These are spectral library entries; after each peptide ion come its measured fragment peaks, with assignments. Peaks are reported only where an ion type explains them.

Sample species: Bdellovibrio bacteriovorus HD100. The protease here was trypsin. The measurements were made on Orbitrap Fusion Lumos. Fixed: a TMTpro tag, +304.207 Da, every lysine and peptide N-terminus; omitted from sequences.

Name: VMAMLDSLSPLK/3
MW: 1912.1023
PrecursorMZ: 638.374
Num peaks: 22
201.123 4 int. SL
211.144 4 int. PL
229.118 5 int. LD
288.155 5 int. SLS
305.214 7 whole tag
331.231 29 y3++
360.159 5 int. MLD
374.747 4 y4++
376.287 5 a1
404.282 19 b1
451.319 81 y1
535.322 21 b2
564.402 46 y2
606.359 81 b3
661.455 82 y3
709.404 6 a4
737.399 100 b4
748.487 33 y4
850.484 15 b5
965.508 25 b6
1034.531 30 b7-H2O
1052.537 17 b7
P(correct): 0.99

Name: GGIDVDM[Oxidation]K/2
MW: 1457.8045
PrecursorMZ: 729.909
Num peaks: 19
305.214 7 whole tag
362.236 3 b1
419.258 3 b2
451.321 7 y1
504.344 6 a3
532.340 8 b3
534.357 15 y2-CH4SO
598.355 6 y2
647.369 21 b4
649.383 7 y3-CH4SO
697.910 100 p-CH4SO++
718.443 4 a5
746.433 7 b5
748.455 6 y4-CH4SO
812.451 3 y4
833.471 6 a6
861.462 19 b6
863.477 5 y5-CH4SO
944.500 3 b7-CH4SO
P(correct): 0.99

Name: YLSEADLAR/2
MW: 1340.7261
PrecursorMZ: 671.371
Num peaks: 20
229.129 5 y2-NH3
246.156 6 y2
305.214 11 whole tag
342.212 6 y3-NH3
359.240 100 y3
440.283 10 a1
457.239 6 y4-NH3
468.278 22 b1
545.304 24 y5
581.362 19 b2
650.383 22 b3-H2O
662.362 9 p-H2O++
668.395 11 b3
674.345 6 y6
761.377 12 y7
797.437 18 b4
868.474 5 b5
874.461 18 y8
983.500 55 b6
1096.578 9 b7
P(correct): 0.99

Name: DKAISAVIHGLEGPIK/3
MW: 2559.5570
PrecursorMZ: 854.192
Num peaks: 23
305.214 9 whole tag
420.241 10 b1
451.320 61 y1
518.834 12 b4++
562.353 13 b5++
577.845 23 y8++
597.869 50 b6++
647.404 100 b7++
661.456 23 y3
703.946 56 b8++
718.478 74 y4
772.477 18 b9++
800.989 41 b10++
847.517 25 y5
922.053 19 b12++
922.552 23 b12++ iso1
950.557 11 b13++
960.607 16 y6
1017.628 49 y7
1154.681 17 y8
1194.727 11 b6
1293.799 19 b7
1406.889 15 b8
P(correct): 0.99

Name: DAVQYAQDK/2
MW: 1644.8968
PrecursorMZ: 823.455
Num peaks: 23
305.214 25 whole tag
420.241 62 b1
451.319 100 y1
463.280 12 a2
491.278 46 b2
562.349 16 a3
566.346 39 y2
590.345 80 b3
694.403 35 y3
718.405 84 b4
765.440 44 y4
814.442 10 p-H2O++
814.941 23 p-NH3++
853.469 11 a5
881.466 57 b5
928.502 45 y5
952.503 46 b6
1039.535 17 y6-NH3
1056.565 44 y6
1080.568 15 b7
1155.621 18 y7
1195.590 31 b8
1226.671 25 y8
P(correct): 0.99